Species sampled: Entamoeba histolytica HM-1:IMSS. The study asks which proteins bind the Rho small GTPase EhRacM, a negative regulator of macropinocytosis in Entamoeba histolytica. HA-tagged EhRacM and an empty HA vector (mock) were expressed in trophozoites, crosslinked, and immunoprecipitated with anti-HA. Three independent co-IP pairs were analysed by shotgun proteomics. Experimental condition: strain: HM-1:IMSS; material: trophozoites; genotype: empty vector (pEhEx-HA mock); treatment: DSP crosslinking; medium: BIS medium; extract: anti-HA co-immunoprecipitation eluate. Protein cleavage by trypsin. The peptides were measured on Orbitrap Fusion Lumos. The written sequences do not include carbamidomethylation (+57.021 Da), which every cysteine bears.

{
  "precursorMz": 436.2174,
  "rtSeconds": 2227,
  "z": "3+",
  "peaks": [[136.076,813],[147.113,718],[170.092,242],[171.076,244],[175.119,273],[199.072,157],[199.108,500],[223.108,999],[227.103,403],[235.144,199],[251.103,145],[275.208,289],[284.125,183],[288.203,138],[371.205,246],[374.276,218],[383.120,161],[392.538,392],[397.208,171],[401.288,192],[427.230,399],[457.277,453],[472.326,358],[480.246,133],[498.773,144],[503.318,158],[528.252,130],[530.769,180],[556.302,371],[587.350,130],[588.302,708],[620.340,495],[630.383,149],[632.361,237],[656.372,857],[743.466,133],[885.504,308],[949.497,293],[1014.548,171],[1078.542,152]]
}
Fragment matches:
* 147.113 = y1
* 275.208 = y2
* 284.125 = int(PEG)
* 374.276 = y3
* 392.538 = y10+++
* 397.208 = int(PEGL)
* 503.318 = y4
* 528.252 = b5
* 530.769 = y9-H2O++
* 556.302 = y10-CH4SO++
* 588.302 = y10++
* 632.361 = y5
* 885.504 = y8-CH4SO
* 949.497 = y8
* 1014.548 = y9-CH4SO
* 1078.542 = y9
Leading candidate: MPEGLM(ox)EEVKK
Confidence: almost certain
Modifications: oxidation on M6 | Formula: C55H95N13O19S2 | Mass error: -0.4 ppm | Intensity explained: 37% | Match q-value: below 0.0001 | Stretches of unproven order: G4-L5